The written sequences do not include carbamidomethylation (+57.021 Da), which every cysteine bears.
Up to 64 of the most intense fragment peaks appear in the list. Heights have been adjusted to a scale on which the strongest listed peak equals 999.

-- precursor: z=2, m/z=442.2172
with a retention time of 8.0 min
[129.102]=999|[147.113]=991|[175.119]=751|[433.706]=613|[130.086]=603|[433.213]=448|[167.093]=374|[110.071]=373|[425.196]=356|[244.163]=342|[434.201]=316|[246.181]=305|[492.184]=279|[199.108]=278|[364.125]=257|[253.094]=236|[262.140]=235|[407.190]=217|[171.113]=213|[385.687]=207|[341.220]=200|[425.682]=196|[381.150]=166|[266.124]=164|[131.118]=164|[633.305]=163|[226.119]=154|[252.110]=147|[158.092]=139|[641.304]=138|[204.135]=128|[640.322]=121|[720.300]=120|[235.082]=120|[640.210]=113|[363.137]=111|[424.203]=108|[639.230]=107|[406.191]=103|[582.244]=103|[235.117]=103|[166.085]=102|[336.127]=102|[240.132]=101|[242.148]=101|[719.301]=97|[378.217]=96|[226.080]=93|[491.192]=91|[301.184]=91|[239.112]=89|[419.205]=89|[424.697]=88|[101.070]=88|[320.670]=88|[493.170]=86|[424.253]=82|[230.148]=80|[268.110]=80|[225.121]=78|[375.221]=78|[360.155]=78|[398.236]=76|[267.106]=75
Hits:
1. QDHQLDK	99%
Modifications: none
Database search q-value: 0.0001
Protein's organism: Homo sapiens
Observed mass: 882.420 Da
Order taken from the database: Q1-D2
Marked peaks:
- y1-18, 129.102
- y1, 147.113
- p-17(2+), 433.706
- y1-17, 130.086
- p-18(2+), 433.213
- H immonium, 110.071
- b4-17, 492.184
- b3-17, 364.125
- y2, 262.140
- b3, 381.150
- b6-17, 720.300
- b3-18, 363.137
- b6-18, 719.301
- b2-18, 226.080
- b4-18, 491.192
- a1, 101.070
- y5(2+), 320.670
- y3, 375.221
- b6-18(2+), 360.155

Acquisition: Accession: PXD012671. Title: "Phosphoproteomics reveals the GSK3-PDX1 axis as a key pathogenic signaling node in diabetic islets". Species listed for the study: Homo sapiens and Mus musculus. Experimental condition: material: pancreatic islets. Enzyme used for proteolysis: trypsin. Spectra were acquired by HCD fragmentation; the instrument was Q Exactive.